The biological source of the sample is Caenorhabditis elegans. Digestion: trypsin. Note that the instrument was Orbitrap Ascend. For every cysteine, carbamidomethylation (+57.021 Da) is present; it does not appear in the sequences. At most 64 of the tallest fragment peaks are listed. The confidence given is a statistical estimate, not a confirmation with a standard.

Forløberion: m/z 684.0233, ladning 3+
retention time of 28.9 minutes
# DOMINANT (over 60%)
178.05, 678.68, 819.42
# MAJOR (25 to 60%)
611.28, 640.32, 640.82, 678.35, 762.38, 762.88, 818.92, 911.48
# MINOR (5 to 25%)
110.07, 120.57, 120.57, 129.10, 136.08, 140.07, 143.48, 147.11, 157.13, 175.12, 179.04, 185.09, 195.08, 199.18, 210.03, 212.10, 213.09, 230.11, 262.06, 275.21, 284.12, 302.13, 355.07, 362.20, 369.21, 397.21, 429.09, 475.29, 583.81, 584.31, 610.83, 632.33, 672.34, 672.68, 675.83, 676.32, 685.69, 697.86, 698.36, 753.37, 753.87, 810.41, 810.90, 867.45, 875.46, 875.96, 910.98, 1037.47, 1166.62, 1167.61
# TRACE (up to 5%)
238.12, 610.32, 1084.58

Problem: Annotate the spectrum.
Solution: y1+ 147.11, y2+ 275.21, y4+ 475.29, y10+ 1166.62, y10++ 583.81, y12++ 697.86, y13++ 762.38, y14++ 818.92, y15++ 875.46, y16++ 910.98, b2+ 230.11, y1-H2O+ 129.10, y11-NH3++ 632.33, y13-NH3++ 753.87, y14-NH3++ 810.41, b2-H2O+ 212.10, b2-NH3+ 213.09, b3-NH3+ 284.12, b4-NH3+ 397.21, b7-NH3+ 753.37, precursor-NH3+++ 678.35, imm(H) 110.07, precursor-NH3+++ 13C 678.68, y13++ 13C 762.88

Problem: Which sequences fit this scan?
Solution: QTAIIENNPSHLEQAEKK
Reliability: high
Alternatives: nothing close

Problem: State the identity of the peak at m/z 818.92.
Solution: m/z 818.92 corresponds to y14++, i.e. the last 14 residues (IENNPSHLEQAEKK), charge 2+.